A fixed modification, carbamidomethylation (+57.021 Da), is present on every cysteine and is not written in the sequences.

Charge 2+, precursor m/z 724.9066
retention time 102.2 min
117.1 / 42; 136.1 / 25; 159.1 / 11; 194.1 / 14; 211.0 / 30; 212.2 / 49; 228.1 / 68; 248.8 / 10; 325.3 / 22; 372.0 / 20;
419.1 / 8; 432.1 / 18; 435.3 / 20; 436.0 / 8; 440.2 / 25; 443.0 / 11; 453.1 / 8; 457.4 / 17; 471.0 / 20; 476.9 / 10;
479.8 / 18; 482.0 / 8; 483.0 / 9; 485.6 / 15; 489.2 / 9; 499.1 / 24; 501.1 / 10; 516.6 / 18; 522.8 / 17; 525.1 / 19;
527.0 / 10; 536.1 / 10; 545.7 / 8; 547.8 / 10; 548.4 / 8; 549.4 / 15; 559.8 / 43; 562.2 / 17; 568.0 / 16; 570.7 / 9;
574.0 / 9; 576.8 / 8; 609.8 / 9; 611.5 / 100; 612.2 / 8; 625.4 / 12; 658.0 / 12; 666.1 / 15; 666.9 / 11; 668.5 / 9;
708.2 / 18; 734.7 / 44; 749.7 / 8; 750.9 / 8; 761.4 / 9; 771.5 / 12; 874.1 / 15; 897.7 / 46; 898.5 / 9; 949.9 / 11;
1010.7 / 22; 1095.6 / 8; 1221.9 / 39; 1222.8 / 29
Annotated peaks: 435.3 y3 +FLR, 548.4 y4 +L, 734.7 y5 +W, 897.7 y6 +Y, 1010.7 y7 +L, 1221.9 y9 +PN, 611.5 y9^2+, 228.1 b2 +VQ, 325.3 b3 +P, 136.1 imm(Y), 159.1 imm(W), 898.5 y6 iso1, 1222.8 y9 iso1
Ranked matches: {"VQPNLYWLFLR": "99%"}
Molecular formula: C72H105N17O15 | Precursor error: +0.7 ppm | Explained intensity: 37% | Observed mass: 1447.799 Da | Stretches of unproven order: V1-Q2, F9-R11

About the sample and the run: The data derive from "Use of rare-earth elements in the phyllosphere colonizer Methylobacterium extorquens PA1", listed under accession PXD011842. The sample was obtained from Methylorubrum extorquens PA1. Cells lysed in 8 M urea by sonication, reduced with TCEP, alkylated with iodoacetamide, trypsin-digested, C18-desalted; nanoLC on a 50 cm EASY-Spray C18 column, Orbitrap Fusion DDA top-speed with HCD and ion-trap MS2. Recorded for this sample: strain: PA1; material: bacterial cells. The proteins were cleaved with trypsin. Mass spectrometer: Orbitrap Fusion. Fragmentation method: HCD. MS2 resolution: low (0.5 m/z tolerance).